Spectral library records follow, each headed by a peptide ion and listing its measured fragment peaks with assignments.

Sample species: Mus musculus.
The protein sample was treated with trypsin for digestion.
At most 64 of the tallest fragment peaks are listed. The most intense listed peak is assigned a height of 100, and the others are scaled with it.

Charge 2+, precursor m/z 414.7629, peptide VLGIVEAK
102.055 11 [imm E]
110.072 32
112.087 7
120.081 47
127.087 9
129.102 54 [y1-H2O]
130.087 20 [y1-NH3]
133.086 78
136.076 24
143.118 51
147.113 37 [y1]
158.092 9
159.091 9
171.113 23
171.149 69
173.128 15
175.119 49
177.113 17
183.113 10
183.149 7
185.165 100 [a2]
197.128 8
199.144 17
199.179 8
201.124 17 [y2-NH3]
203.103 10
213.160 23 [b2]
216.122 7
218.150 36 [y2]
229.121 8
231.061 16
240.134 7
242.150 24
270.182 19 [b3]
276.155 10
300.154 10 [int(VEA)]
317.219 10
329.182 17 [y3-H2O]
344.977 22
347.192 16 [y3]
374.215 14
389.240 22
390.204 9
399.226 10 [int(GIVE)]
401.210 15
426.221 34
432.245 15
446.261 22 [y4]
470.262 8
474.238 9
500.269 10
511.287 9
516.315 7
517.301 11
529.298 49
539.305 19
560.294 36
616.366 94 [y6]
630.382 62
641.855 15
659.362 31
710.427 24
715.399 13
729.450 46 [y7]
Est. probability: 99%

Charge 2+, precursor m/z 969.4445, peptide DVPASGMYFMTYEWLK
101.072 6
104.053 8 [imm M]
110.072 10
115.087 8
120.081 24 [imm F]
129.102 22 [y1-H2O]
130.066 10
130.086 19 [y1-NH3]
136.076 30 [imm Y]
141.102 78 [int(PA-CO)]
147.113 31 [y1]
159.077 6 [int(AS)]
159.091 35 [imm W]
169.097 100 [int(PA)]
175.119 9
187.108 62 [a2]
215.102 13 [b2]
228.134 5
238.119 11 [int(PAS-H2O)]
256.129 55 [int(PAS)]
260.197 19 [y2]
272.174 6
276.102 7 [int(SGM)]
283.144 5
295.140 13
312.155 12 [b3]
313.151 31 [int(PASG)]
330.176 9
368.193 38
383.194 6 [b4]
394.159 7 [int(TYE)]
416.199 8
444.190 25 [int(PASGM)]
446.277 37 [y3]
479.195 9 [int(YEW)]
509.242 6 [b6-H2O]
525.206 12
557.311 6 [y4-H2O]
575.318 22 [y4]
579.262 12
586.230 6
589.241 7
607.252 14 [int(PASGMY)]
638.341 8
711.293 6
738.379 20 [y5]
754.319 12
839.435 33 [y6]
840.426 12
853.394 12 [y14-H2O 2+]
862.391 19 [y14 2+]
862.898 26 [y14 2+ isotope]
1117.538 52 [y8]
1278.517 12
1280.608 50 [y9]
1411.645 8 [y10]
1412.639 12 [y10 isotope]
1468.656 23 [y11]
1469.677 18
1555.697 41 [y12]
1626.701 18
1627.731 15
1723.781 6 [y14]
1724.800 8
Est. probability: 99%

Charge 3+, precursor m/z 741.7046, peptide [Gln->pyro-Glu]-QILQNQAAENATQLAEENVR
101.071 25 [imm Q]
102.055 13 [imm E]
110.072 12
120.081 45
129.102 25
136.076 42
147.113 10
175.119 26 [y1]
197.128 11 [a2]
217.133 12
225.123 8 [b2]
226.082 11 [int(EN-H2O)]
230.113 11 [int(TQ)]
233.165 13
242.150 34 [int(LQ)]
243.108 16 [int(QN)]
244.091 12 [int(EN)]
261.123 12
261.159 13
291.164 14
314.145 8 [int(NQA)]
338.208 22 [b3]
388.229 12 [y3]
390.232 8
406.199 17
463.214 18
466.264 9 [b4]
470.740 9 [y8-H2O 2+]
517.274 24 [y4]
534.304 20
557.347 11
643.313 15
646.315 48 [y5]
699.395 11
708.367 22 [b6]
717.352 100 [y6]
720.409 15
736.035 19 [p-NH3 3+]
736.360 11
749.427 9
753.420 14
762.379 12 [b7-NH3]
779.405 26 [b7]
798.446 9
830.434 63 [y7]
842.415 18
854.364 12
881.479 15
896.493 12
911.537 23
915.942 9
925.421 10
940.472 8
941.478 13 [y8-NH3]
958.493 37 [y8]
964.476 10
967.453 8
1011.522 18
1059.544 28 [y9]
1093.606 28
1096.497 10
1110.595 10
1239.634 9
1244.619 8 [y11]
Est. probability: 99%

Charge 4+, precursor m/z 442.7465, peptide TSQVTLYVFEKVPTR
101.071 15 [imm Q]
119.049 4
120.081 19 [imm F]
129.102 25
133.043 5
136.076 100 [imm Y]
147.113 8
157.133 9
175.119 9 [y1]
185.129 6
186.087 4
187.113 3 [y3 2+]
187.144 5
194.613 5
199.180 4
216.098 6 [int(SQ)]
219.149 7 [int(VF-CO)]
235.144 23 [int(YV-CO)]
240.134 9 [int(EK-H2O)]
246.127 6
247.143 4 [int(VF)]
249.127 6
249.159 10
258.143 6 [int(EK)]
259.136 4 [y2-NH3]
263.139 9 [int(YV)]
274.120 5
277.117 6 [int(FE)]
277.154 13
297.155 3 [int(SQV-H2O)]
299.134 4 [b3-H2O]
300.694 4 [y5 2+]
301.188 3
311.170 5
315.165 6 [int(SQV)]
317.145 9 [b3]
324.100 3
332.193 30
346.175 13
356.202 4
365.217 3 [y6 2+]
370.208 3
373.219 36 [y3]
416.213 8 [b4]
437.185 27
438.750 26 [y7 2+]
445.277 21
459.260 10
472.289 17 [y4]
488.284 15 [y8 2+]
499.245 7 [b5-H2O]
504.280 4 [int(VFEK)]
516.314 35
550.269 11
569.816 16 [y9 2+]
600.382 23 [y5]
612.334 4 [b6-H2O]
615.381 10
626.361 5 [y10 2+]
685.337 4
713.334 4
729.424 18 [y6]
876.491 24 [y7]
975.562 6 [y8]
Est. probability: 99%